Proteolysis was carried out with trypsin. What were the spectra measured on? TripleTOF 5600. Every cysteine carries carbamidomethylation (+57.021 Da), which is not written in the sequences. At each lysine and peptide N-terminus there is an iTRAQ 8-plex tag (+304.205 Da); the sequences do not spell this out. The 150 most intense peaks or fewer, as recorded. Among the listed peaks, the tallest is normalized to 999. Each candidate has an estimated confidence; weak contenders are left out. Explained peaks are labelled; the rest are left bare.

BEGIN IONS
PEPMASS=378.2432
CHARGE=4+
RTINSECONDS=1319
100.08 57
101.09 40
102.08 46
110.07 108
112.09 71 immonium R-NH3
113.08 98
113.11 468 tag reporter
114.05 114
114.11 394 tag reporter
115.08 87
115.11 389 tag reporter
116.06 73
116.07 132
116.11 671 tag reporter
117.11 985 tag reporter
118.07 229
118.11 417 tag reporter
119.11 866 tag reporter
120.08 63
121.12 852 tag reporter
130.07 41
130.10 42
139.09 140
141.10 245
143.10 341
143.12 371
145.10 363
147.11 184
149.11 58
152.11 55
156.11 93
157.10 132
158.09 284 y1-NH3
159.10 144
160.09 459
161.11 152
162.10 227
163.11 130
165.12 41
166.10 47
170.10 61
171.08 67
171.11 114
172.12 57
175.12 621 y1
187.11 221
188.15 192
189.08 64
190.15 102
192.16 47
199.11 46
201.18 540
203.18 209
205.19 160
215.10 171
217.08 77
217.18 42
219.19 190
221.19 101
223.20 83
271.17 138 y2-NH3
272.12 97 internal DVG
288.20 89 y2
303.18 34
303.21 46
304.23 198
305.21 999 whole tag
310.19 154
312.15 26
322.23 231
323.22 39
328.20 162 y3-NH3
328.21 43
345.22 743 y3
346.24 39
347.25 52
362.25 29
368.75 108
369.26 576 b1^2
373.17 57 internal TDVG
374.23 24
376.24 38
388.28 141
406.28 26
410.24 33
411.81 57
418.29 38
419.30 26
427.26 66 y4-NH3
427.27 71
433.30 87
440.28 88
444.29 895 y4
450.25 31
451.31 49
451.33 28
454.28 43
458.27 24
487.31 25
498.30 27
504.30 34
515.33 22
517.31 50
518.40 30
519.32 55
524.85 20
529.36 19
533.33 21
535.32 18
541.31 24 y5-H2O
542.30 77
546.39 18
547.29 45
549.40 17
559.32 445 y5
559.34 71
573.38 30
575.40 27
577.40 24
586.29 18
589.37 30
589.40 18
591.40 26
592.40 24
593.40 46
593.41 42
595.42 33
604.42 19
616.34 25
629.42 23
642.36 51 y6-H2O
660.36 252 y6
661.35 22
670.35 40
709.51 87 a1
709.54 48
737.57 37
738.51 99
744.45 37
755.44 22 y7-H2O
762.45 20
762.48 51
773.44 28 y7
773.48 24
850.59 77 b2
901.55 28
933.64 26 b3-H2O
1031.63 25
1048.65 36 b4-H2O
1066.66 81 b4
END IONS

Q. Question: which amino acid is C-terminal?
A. R, arginine.

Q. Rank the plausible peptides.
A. KLTDVGIR (almost certain)

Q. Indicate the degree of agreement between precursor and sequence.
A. m/z calculated: 378.2448. Resulting error: -4.2 ppm.

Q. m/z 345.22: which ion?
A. For m/z 345.22, the assignment is y3: the last 3 residues (GIR), charge 1+.

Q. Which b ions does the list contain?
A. b1, b2 and b4.